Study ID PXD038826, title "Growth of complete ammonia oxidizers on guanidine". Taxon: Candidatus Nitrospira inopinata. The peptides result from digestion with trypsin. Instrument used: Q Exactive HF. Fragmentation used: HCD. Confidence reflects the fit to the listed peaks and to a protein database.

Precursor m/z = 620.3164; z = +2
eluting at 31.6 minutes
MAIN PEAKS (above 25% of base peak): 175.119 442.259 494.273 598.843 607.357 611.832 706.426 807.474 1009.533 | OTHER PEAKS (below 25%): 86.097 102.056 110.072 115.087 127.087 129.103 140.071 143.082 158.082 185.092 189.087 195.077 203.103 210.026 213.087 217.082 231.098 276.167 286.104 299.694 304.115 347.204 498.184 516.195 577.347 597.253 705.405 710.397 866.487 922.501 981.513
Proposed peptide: ETSDTVLFATR
Est. probability: 99%
Modified residues: none; Matched intensity: 50%; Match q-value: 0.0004; Protein: Uncharacterized protein (NITINOP_0518, A0A0S4KSW9); Protein's organism: Candidatus Nitrospira
Fragment ions:
- y5, 607.357
- y4, 494.273
- y1, 175.119
- y9, 1009.533
- y6, 706.426
- y7, 807.474
- y3, 347.204
- b2-H2O, 213.087
- immonium L/I, 86.097
- a2, 203.103
- b5-H2O, 516.195
- y8, 922.501
- int(TSD-H2O), 286.104
- a1, 102.056
- int(DT), 217.082
- b2, 231.098
- y2, 276.167
- int(TSD), 304.115
- int(TS), 189.087